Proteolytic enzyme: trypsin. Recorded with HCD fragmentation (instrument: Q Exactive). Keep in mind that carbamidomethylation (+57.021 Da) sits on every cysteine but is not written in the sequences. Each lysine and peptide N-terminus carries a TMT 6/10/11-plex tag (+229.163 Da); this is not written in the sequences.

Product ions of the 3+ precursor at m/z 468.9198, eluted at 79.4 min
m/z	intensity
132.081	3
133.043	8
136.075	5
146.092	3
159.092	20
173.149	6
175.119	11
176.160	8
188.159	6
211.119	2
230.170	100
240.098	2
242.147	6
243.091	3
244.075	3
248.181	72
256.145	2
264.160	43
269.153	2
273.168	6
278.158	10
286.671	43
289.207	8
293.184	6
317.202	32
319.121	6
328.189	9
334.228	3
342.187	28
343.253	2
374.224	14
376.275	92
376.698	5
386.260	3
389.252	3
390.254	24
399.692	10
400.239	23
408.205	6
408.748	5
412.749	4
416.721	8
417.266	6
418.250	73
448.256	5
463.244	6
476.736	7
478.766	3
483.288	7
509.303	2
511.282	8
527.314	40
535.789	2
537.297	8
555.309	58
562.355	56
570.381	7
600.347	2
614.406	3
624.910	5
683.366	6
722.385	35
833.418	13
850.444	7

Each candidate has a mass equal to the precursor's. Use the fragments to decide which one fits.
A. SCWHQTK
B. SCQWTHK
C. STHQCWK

STHQCWK, choice C.

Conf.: almost certain
Annotated peaks:
y1	376.275
y2	562.355
y3	722.385
y4	850.444
b1	317.202
b2	418.250
b3	555.309
b3²⁺	278.158
b4	683.366
b4²⁺	342.187
y2-NH3²⁺	273.168
y4-NH3	833.418
b2-H2O	400.239
b3-H2O	537.297
b3-H2O²⁺	269.153
a1	289.207
a2	390.254
a3	527.314
precursor-NH3³⁺	463.244
Imm-C(cam)	133.043
Imm-W	159.092
cleaved tag	230.170